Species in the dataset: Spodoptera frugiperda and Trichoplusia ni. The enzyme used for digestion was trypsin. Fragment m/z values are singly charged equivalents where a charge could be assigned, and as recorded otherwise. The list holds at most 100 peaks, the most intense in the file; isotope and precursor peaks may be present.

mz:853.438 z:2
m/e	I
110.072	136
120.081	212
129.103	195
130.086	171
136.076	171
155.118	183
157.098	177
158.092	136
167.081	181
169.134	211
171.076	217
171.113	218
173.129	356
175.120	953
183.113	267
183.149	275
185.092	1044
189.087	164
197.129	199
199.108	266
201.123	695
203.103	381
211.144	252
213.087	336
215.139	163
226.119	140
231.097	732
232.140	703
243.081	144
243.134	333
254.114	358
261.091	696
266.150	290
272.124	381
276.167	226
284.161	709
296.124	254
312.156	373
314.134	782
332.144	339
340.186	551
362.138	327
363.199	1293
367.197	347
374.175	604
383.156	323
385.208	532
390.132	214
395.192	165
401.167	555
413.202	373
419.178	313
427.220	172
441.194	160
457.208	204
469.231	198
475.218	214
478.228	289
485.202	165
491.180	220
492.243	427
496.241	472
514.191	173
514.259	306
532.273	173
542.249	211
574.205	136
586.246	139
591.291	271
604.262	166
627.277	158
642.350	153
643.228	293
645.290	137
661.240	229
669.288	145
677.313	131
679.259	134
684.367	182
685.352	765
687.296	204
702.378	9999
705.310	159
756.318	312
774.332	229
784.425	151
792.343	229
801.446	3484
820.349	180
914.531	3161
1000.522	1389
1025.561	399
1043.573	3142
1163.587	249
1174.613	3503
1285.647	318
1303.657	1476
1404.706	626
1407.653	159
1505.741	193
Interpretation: LSTTEMELVPIESTR
Match confidence: 99%
Chemical formula: C72H124N18O27S
Theoretical neutral mass: 1704.8604 Da
Bonds covered: 12 of 14
Precursor neutral mass: 1704.861 Da
Order not fixed by the main ion series: L1-S2, P10-I11
Identified fragments: y1 at 175.120, y2 at 276.167, y3 at 363.199, y4 at 492.243, y6 at 702.378, y7 at 801.446, y8 at 914.531, y9 at 1043.573, y10 at 1174.613, y11 at 1303.657, y12 at 1404.706, y13 at 1505.741, b2 at 201.123, b7 at 792.343, y1-17 at 158.092, y4-17 at 475.218, y6-18 at 684.367, y6-17 at 685.352, y7-17 at 784.425, y9-18 at 1025.561, y11-18 at 1285.647, b2-18 at 183.113, b3-18 at 284.161, b4-18 at 385.208, b6-18 at 645.290, b7-18 at 774.332, a2 at 173.129, VP-28 internal at 169.134, ST-18 internal at 171.076, PI-28 internal at 183.149, TT-18 internal at 185.092, ST internal at 189.087, VP internal at 197.129, TT internal at 203.103, PI internal at 211.144, TE-18 internal at 213.087, EL-28 internal at 215.139, TE internal at 231.097, EM-18 internal at 243.081, EL internal at 243.134, EM internal at 261.091, TTE-18 internal at 314.134, TTE internal at 332.144, PIE internal at 340.186, TEM internal at 362.138, MEL internal at 374.175, EME internal at 390.132, STTE internal at 419.178, PIES internal at 427.220, TEME internal at 491.180